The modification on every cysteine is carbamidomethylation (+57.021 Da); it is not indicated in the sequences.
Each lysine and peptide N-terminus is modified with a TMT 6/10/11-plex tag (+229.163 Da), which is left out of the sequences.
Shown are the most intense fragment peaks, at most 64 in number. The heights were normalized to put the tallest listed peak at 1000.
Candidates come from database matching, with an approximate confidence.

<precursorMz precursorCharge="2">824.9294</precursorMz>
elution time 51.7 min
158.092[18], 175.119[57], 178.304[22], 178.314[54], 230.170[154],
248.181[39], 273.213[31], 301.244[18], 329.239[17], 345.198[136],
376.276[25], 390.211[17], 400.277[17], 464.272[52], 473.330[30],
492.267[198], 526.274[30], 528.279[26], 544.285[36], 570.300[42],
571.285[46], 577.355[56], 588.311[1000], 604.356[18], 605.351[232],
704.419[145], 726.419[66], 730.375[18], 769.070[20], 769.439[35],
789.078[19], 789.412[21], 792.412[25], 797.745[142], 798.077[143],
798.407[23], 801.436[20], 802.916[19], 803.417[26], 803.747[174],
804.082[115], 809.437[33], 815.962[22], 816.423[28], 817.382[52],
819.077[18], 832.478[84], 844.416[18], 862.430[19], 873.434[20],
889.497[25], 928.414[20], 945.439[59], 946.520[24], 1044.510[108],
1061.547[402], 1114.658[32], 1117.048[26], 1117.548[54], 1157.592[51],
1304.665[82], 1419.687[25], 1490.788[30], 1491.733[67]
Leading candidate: DFIVQGGDPTGTGR
Confidence: near certain
Error: +1.4 ppm; Explained intensity: 66%; Cleavages seen: 10 of 13; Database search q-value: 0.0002; Protein: Peptidyl-prolyl cis-trans isomerase CYP18-2 (CYP18-2, Q9SIH1); Protein's organism: Arabidopsis thaliana; Measured neutral mass: 1647.844 Da; Order taken from the database: P9-T10, G11-G13
Peak assignments:
* 175.119 = y1
* 390.211 = y4
* 588.311 = y6
* 817.382 = y9
* 945.439 = y10
* 1044.510 = y11
* 1157.592 = y12
* 1304.665 = y13
* 345.198 = b1
* 492.267 = b2
* 605.351 = b3
* 704.419 = b4
* 832.478 = b5
* 889.497 = b6
* 946.520 = b7
* 1061.547 = b8
* 158.092 = y1-NH3
* 570.300 = y6-H2O
* 571.285 = y6-NH3
* 928.414 = y10-NH3
* 464.272 = a2
* 577.355 = a3
* 816.423 = precursor-NH3++
* 230.170 = cleaved tag

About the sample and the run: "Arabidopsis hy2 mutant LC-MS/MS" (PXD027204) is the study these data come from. Taxon: Arabidopsis thaliana. Sample details: strain: Col-4; material: seedlings; genotype: wild type; medium: half-strength Murashige and Skoog, 1% sucrose, agar; fraction: 5. enzyme=trypsin. Mass spectrometer Orbitrap Fusion Lumos, fragmentation HCD.